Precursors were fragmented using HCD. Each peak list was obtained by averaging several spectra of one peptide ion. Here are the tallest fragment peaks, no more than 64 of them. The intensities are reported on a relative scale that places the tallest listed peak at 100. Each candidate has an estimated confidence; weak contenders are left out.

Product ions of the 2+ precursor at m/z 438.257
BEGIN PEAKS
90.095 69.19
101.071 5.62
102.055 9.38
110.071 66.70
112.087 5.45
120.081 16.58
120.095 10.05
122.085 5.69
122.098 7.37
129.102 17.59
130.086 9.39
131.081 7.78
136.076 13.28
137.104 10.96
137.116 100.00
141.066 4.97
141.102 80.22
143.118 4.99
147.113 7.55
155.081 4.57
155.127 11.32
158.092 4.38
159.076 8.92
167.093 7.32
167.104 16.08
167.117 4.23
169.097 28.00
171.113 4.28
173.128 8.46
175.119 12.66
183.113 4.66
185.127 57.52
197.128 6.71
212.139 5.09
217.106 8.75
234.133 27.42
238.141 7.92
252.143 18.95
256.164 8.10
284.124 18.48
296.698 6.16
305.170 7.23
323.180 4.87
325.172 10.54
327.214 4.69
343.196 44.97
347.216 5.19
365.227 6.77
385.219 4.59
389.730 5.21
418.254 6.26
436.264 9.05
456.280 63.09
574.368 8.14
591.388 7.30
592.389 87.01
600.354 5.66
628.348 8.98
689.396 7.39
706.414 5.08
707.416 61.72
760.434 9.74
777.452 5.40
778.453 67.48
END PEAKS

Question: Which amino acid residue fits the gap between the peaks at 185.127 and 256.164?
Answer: Observed 71.037, residue mass 71.037, matched to alanine (A).

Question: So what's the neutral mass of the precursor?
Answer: From (m/z − 1.00728) × 2 we get 874.499 Da.

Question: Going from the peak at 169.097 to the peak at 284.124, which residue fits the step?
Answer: The observed gap, 115.027, agrees with the residue mass of aspartate (D), 115.027.

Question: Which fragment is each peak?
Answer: 185.127 y(1), 256.164 y(2), 343.196 y(3), 456.280 y(4), 592.389 y(5), 296.698 y(5)²⁺, 707.416 y(6), 778.453 y(7), 389.730 y(7)²⁺, 169.097 b(2), 284.124 b(3), 167.117 y(1)-H2O, 141.102 a(2), 131.081 SA-CO internal, 141.066 SA-H2O internal, 159.076 SA internal, 252.143 DK[Label:13C(6)15N(2)] internal, 323.180 ADK[Label:13C(6)15N(2)] internal, 365.227 DK[Label:13C(6)15N(2)]I internal, 436.264 ADK[Label:13C(6)15N(2)]I internal

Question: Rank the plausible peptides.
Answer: PADK[Label:13C(6)15N(2)]ISAR[Label:13C(6)15N(4)] (confidence 99%)

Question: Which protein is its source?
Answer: Outer membrane protein A (ompA, P0A910), residues 291 to 298.

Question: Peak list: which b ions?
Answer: b2 and b3.

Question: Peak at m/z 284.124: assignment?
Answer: For m/z 284.124, the assignment is b(3): the first 3 residues (PAD), charge 1+.

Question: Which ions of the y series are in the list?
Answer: y1, y2, y3, y4, y5, y6 and y7.